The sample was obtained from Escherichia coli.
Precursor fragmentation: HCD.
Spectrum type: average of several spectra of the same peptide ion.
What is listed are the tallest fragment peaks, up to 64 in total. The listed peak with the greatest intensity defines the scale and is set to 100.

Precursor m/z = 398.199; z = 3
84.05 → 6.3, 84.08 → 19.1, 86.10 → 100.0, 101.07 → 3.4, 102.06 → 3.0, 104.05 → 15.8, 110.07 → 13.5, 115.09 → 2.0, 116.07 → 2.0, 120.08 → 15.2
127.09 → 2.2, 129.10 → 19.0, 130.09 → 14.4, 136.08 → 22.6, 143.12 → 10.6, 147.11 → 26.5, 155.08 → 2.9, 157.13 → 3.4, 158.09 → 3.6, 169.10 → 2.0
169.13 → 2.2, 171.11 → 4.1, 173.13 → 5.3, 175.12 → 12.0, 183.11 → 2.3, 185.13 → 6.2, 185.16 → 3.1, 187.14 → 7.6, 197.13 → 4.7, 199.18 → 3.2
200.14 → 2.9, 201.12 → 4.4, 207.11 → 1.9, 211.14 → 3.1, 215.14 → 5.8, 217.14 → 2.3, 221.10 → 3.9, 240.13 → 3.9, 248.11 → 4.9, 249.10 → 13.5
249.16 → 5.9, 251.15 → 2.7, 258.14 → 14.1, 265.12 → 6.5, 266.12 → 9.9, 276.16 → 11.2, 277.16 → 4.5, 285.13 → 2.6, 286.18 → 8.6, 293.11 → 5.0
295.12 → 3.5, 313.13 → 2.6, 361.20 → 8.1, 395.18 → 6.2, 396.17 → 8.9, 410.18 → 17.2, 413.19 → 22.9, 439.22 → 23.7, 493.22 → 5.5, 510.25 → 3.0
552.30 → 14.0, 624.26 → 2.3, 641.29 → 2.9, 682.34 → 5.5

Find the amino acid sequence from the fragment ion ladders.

For precursor m/z 398.199 and charge 3+: neutral mass 1191.575 Da.

Reading the y ions from the C-terminus, with water plus a proton (19.018) as the start:
y1 147.11: +128.09 = K
y2 276.16: +129.05 = E
y3 439.22: +163.06 = Y
y4 552.30: +113.08 = L/I
From the final y ion to the whole peptide (MH+): 640.28 = an unassigned stretch

Start at 1.007 (a proton) and follow the b series from the N-terminus:
b2 266.12: +265.11 = a mass that would fit H + Q
b3 413.19: +147.07 = F
b4 510.25: +97.06 = P
b5 641.29: +131.04 = M

Putting the steps together: (265.11 Da)FPMLYEK. This is not a full sequence. L is written for L/I.

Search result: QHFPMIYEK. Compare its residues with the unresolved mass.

Gap 265.11 -> QH (265.117)
Peptide mass: 1191.575 Da (calculated).

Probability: 99%
Annotation: 86.10 L/I immonium; 147.11 y1+; 439.22 y3+; 413.19 b3+; 136.08 Y immonium; 84.08 K-NH3 immonium; 129.10 y1-H2O+; 104.05 M immonium; 120.08 F immonium; 130.09 y1-NH3+; 258.14 y2-H2O+; 552.30 y4+; 110.07 H immonium; 249.10 b2-NH3+; 276.16 y2+; 266.12 b2+; 396.17 b3-NH3+; 265.12 internal-YE-CO; 84.05 E-H2O immonium; 395.18 b3-H2O+; 249.16 internal-IY-CO; 493.22 b4-NH3+; 293.11 internal-YE; 248.11 b2-H2O+; 277.16 internal-IY; 101.07 a1+; 510.25 b4+; 102.06 E immonium; 641.29 b5+; 285.13 internal-HF; 624.26 b5-NH3+